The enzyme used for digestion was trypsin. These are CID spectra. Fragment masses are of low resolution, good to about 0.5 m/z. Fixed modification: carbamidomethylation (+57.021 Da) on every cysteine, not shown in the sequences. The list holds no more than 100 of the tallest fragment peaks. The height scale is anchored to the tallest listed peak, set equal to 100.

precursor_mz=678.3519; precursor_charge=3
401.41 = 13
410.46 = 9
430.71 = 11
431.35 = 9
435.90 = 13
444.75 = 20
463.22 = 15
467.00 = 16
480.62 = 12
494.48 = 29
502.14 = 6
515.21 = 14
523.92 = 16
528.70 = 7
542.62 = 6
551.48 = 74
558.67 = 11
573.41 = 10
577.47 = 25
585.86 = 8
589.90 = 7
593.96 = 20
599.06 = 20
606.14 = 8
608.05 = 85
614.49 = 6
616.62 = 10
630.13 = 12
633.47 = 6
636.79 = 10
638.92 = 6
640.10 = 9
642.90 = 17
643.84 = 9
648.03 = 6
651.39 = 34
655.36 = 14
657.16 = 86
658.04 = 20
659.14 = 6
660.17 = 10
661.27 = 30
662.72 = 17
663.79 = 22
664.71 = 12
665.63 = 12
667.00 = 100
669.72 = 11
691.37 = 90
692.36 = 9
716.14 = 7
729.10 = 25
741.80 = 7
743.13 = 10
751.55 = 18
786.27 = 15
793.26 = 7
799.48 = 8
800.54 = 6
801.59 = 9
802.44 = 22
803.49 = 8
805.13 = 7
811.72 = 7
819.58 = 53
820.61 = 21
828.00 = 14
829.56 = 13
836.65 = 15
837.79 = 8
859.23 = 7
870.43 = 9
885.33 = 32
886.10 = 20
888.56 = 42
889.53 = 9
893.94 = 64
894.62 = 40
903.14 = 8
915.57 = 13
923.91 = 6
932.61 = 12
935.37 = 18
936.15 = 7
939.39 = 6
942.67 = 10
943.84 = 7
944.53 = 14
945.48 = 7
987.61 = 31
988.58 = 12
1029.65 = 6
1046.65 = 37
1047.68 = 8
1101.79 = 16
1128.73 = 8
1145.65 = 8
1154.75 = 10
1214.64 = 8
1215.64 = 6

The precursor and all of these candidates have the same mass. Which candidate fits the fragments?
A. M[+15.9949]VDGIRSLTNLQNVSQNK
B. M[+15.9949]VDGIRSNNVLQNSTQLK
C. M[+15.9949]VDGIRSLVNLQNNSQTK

Candidate C: M[+15.9949]VDGIRSLVNLQNNSQTK. Matching the b and y ions to the spectrum gives 9 for A, 12 for B and 27 for C.

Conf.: 99%
What each peak is: 463.22: y4, 577.47: y5 +N, 691.37: y6 +N, 819.58: y7 +Q, 410.46: y7^2, 932.61: y8 +L, 467.00: y8^2, 1046.65: y9 +N, 523.92: y9^2, 1145.65: y10 +V, 573.41: y10^2, 630.13: y11^2 +L, 751.55: y13^2 +RS, 836.65: y15^2 +GI, 888.56: b8, 987.61: b9 +V, 494.48: b9^2, 551.48: b10^2 +N, 608.05: b11^2 +L, 729.10: b13^2 +QN, 786.27: b14^2 +N, 829.56: b15^2 +S, 802.44: y7-NH3, 915.57: y8-NH3, 599.06: b11-H2O^2, 893.94: y16^2 or b16^2, 692.36: y6+i, 803.49: y7-NH3+i, 820.61: y7+i, 889.53: b8+i, 988.58: b9+i, 1047.68: y9+i